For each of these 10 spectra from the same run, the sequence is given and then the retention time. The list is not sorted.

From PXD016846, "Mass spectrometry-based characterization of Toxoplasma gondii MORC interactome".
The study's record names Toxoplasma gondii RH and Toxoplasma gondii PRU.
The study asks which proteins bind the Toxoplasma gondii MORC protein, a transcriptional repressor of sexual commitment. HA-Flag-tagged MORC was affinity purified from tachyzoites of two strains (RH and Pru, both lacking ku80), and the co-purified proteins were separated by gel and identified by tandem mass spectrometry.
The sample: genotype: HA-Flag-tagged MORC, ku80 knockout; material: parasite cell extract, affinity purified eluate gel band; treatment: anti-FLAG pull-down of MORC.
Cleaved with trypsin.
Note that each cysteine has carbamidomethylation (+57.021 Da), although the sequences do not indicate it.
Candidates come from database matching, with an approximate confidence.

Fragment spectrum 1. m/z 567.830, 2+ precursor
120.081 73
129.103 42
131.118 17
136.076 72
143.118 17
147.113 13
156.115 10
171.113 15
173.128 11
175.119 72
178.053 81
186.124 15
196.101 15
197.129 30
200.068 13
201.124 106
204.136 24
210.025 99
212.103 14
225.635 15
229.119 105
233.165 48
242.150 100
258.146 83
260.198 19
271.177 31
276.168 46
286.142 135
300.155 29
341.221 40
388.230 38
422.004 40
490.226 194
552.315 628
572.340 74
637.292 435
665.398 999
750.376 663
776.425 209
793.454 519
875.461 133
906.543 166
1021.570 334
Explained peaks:
| m/z | ion |
|---|---|
| 136.076 | immonium Y |
| 175.119 | y(1) |
| 201.124 | a(2) |
| 229.119 | b(2) |
| 242.150 | internal LQ |
| 271.177 | y(2)-NH3 |
| 388.230 | y(6)-H2O 2+ |
| 552.315 | y(4) |
| 665.398 | y(5) |
| 776.425 | y(6)-NH3 |
| 793.454 | y(6) |
| 906.543 | y(7) |
| 1021.570 | y(8) |
Peptide candidates:
  LDLQITYLR	99%
Retention time: 21.0 min

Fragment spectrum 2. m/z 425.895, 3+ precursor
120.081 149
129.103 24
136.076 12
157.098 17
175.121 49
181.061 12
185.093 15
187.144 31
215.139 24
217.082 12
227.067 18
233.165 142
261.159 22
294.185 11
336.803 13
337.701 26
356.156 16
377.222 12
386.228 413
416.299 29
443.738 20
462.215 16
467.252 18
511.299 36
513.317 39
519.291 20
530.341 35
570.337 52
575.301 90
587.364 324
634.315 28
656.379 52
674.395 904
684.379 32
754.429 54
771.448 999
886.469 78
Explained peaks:
| m/z | ion |
|---|---|
| 120.081 | immonium F |
| 157.098 | internal PS-CO |
| 175.121 | y(1) |
| 185.093 | internal PS |
| 233.165 | a(2) |
| 261.159 | b(2) |
| 294.185 | y(5) 2+ |
| 337.701 | y(6) 2+ |
| 356.156 | internal PSGN |
| 377.222 | y(7)-H2O 2+ |
| 386.228 | y(7) 2+ |
| 416.299 | y(3) |
| 443.738 | y(8) 2+ |
| 513.317 | y(4)-NH3 |
| 530.341 | y(4) |
| 570.337 | y(5)-NH3 |
| 587.364 | y(5) |
| 656.379 | y(6)-H2O |
| 674.395 | y(6) |
| 771.448 | y(7) |
| 886.469 | y(8) |
Peptide candidates:
  FLEDPSGNLKR	99%
Retention time: 13.8 min

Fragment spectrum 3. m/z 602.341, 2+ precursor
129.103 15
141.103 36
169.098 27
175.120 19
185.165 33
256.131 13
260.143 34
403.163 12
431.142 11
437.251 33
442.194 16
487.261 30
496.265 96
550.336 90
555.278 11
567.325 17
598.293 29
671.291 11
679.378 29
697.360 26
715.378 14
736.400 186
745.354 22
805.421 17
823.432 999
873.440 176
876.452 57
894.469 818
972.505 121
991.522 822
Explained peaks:
| m/z | ion |
|---|---|
| 141.103 | internal PA-CO |
| 169.098 | internal PA |
| 175.120 | y(1) |
| 185.165 | a(2) |
| 256.131 | internal PAS |
| 437.251 | y(3) |
| 442.194 | internal PASGE |
| 487.261 | y(9)-H2O 2+ |
| 496.265 | y(9) 2+ |
| 550.336 | y(4) |
| 555.278 | internal PASGEI |
| 679.378 | y(5) |
| 736.400 | y(6) |
| 805.421 | y(7)-H2O |
| 823.432 | y(7) |
| 876.452 | y(8)-H2O |
| 894.469 | y(8) |
| 991.522 | y(9) |
Peptide candidates:
  VLPASGEIYVR	99%
Retention time: 16.6 min

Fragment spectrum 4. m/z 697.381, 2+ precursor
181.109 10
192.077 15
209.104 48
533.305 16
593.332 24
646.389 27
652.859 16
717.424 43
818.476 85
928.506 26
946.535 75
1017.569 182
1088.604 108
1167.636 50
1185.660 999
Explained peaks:
| m/z | ion |
|---|---|
| 181.109 | a(2) |
| 209.104 | b(2) |
| 533.305 | y(5) |
| 593.332 | y(12) 2+ |
| 646.389 | y(6) |
| 652.859 | y(13)-H2O 2+ |
| 717.424 | y(7) |
| 818.476 | y(8) |
| 946.535 | y(9) |
| 1017.569 | y(10) |
| 1088.604 | y(11) |
| 1167.636 | y(12)-H2O |
| 1185.660 | y(12) |
Peptide candidates:
  AHPAAQTALSSALR	99%
Retention time: 13.8 min

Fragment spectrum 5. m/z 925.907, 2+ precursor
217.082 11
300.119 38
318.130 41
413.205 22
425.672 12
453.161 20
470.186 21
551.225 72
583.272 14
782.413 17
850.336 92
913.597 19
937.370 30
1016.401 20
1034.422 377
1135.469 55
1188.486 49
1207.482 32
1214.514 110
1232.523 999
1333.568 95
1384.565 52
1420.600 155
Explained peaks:
| m/z | ion |
|---|---|
| 217.082 | b(2) |
| 300.119 | b(3)-H2O |
| 318.130 | b(3) |
| 413.205 | b(4)-H2O |
| 551.225 | y(4) |
| 850.336 | y(7) |
| 937.370 | y(8) |
| 1034.422 | y(9) |
| 1135.469 | y(10) |
| 1214.514 | y(11)-H2O |
| 1232.523 | y(11) |
| 1333.568 | y(12) |
| 1420.600 | y(13) |
Peptide candidates:
  SETLSTPTPSPSDSECR	99%
Retention time: 13.5 min

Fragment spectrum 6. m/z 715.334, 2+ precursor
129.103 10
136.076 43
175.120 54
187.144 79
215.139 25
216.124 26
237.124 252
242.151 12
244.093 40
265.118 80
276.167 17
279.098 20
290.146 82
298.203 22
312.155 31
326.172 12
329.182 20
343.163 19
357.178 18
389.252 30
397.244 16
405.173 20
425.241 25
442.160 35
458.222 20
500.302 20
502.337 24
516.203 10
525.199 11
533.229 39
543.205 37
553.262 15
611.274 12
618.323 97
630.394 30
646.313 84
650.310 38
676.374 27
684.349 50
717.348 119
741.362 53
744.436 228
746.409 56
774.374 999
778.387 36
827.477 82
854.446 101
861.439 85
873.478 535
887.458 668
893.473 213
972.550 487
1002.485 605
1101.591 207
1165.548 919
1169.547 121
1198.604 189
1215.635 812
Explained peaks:
| m/z | ion |
|---|---|
| 136.076 | immonium Y |
| 175.120 | y(1) |
| 237.124 | a(2) |
| 242.151 | internal LQ |
| 244.093 | internal QD |
| 265.118 | b(2) |
| 279.098 | internal YD |
| 290.146 | y(2) |
| 357.178 | internal LQD |
| 405.173 | y(3) |
| 442.160 | internal YYD |
| 516.203 | y(4)-NH3 |
| 525.199 | b(4)-H2O |
| 533.229 | y(4) |
| 543.205 | b(4) |
| 646.313 | y(5) |
| 717.348 | y(6) |
| 774.374 | y(7) |
| 887.458 | y(8) |
| 1002.485 | y(9) |
| 1165.548 | y(10) |
Peptide candidates:
  TYYDIGALQDDR	99%
Probably mixed in: ARPFPDGLAEDIDKGEVSAR, 3+, precursor 715.03. Ions: y(6) 618.323, b(6) 684.349, b(8) 854.446, y(8) 861.439
Retention time: 18.3 min

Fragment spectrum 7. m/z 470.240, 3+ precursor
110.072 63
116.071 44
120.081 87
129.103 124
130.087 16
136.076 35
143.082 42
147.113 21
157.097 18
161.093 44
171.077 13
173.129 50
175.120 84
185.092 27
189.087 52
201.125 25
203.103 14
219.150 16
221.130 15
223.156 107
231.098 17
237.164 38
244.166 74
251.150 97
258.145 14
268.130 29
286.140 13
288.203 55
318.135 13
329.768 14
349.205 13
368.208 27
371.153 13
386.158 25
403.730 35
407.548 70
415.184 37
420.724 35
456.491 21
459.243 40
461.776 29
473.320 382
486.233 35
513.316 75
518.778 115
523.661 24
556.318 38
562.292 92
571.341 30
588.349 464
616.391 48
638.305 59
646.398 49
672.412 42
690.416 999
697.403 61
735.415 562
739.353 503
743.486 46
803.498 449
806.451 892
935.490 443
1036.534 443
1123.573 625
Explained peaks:
| m/z | ion |
|---|---|
| 120.081 | immonium F |
| 157.097 | internal PS-CO |
| 161.093 | a(2) |
| 171.077 | b(2)-H2O |
| 175.120 | y(1) |
| 185.092 | internal PS |
| 189.087 | b(2) |
| 203.103 | internal TE-CO |
| 231.098 | internal TE |
| 237.164 | y(4) 2+ |
| 258.145 | a(3) |
| 268.130 | b(3)-H2O |
| 286.140 | b(3) |
| 288.203 | y(2) |
| 368.208 | y(6) 2+ |
| 403.730 | y(7) 2+ |
| 407.548 | y(11) 3+ |
| 415.184 | internal PSTE |
| 459.243 | y(8)-H2O 2+ |
| 473.320 | y(4) |
| 518.778 | y(9) 2+ |
| 562.292 | y(10) 2+ |
| 588.349 | y(5) |
| 735.415 | y(6) |
| 806.451 | y(7) |
| 935.490 | y(8) |
| 1036.534 | y(9) |
| 1123.573 | y(10) |
Peptide candidates:
  STPSTEAFDGKLR	99%
Retention time: 13.7 min

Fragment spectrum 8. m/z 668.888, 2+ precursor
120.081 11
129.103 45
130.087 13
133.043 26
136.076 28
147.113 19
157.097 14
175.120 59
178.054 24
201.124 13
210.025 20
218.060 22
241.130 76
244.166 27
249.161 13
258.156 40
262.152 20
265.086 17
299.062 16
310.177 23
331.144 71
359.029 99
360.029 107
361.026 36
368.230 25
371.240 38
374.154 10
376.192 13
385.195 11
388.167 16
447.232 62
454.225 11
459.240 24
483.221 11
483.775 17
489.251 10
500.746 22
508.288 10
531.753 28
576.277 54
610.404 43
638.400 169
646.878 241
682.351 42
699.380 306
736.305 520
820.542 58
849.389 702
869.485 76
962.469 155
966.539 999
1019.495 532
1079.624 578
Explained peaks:
| m/z | ion |
|---|---|
| 175.120 | y(1) |
| 241.130 | b(2)-NH3 |
| 258.156 | b(2) |
| 368.230 | b(7) 2+ |
| 371.240 | b(3) |
| 483.775 | y(9) 2+ |
| 508.288 | b(5)-NH3 |
| 610.404 | a(6) |
| 638.400 | b(6) |
| 682.351 | y(6)-NH3 |
| 699.380 | y(6) |
| 869.485 | y(8) |
| 966.539 | y(9) |
| 1079.624 | y(10) |
Peptide candidates:
  TRLPGLPIANER	99%
Retention time: 16.3 min

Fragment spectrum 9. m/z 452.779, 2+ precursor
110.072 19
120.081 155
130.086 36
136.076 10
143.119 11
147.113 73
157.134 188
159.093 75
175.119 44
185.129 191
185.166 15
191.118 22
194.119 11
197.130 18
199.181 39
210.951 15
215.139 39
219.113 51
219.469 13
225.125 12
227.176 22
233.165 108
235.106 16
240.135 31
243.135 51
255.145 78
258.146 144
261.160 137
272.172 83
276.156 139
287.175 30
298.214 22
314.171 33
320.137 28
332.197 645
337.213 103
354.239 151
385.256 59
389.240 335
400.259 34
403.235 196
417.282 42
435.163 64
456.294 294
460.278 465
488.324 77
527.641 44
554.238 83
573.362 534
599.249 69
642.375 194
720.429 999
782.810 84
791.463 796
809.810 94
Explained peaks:
| m/z | ion |
|---|---|
| 120.081 | immonium F |
| 130.086 | y(1)-NH3 |
| 147.113 | y(1) |
| 157.134 | a(2) |
| 185.129 | b(2) |
| 191.118 | internal AF-CO |
| 215.139 | internal LE-CO |
| 219.113 | internal AF |
| 225.125 | internal LE-H2O |
| 233.165 | internal FL-CO |
| 243.135 | internal LE |
| 258.146 | y(2)-H2O |
| 261.160 | internal FL |
| 276.156 | y(2) |
| 298.214 | internal LAL |
| 314.171 | internal ALE |
| 332.197 | b(3) |
| 389.240 | y(3) |
| 403.235 | internal AFLA |
| 460.278 | y(4) |
| 573.362 | y(5) |
| 720.429 | y(6) |
| 791.463 | y(7) |
Peptide candidates:
  IAFLALEK	99%
Retention time: 20.0 min

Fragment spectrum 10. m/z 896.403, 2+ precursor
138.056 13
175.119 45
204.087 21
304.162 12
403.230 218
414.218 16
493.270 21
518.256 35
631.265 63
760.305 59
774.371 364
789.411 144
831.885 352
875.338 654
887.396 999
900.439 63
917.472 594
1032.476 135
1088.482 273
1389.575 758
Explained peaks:
| m/z | ion |
|---|---|
| 175.119 | y(1) |
| 304.162 | y(2) |
| 403.230 | y(3) |
| 518.256 | y(4) |
| 631.265 | b(5) |
| 760.305 | b(6) |
| 774.371 | y(13) 2+ |
| 789.411 | y(7) |
| 831.885 | y(14) 2+ |
| 875.338 | b(7) |
| 887.396 | precursor-H2O 2+ |
| 900.439 | y(8)-NH3 |
| 917.472 | y(8) |
| 1389.575 | b(12) |
Peptide candidates:
  EDRTEEDQGTLDVER	99%
Retention time: 12.4 min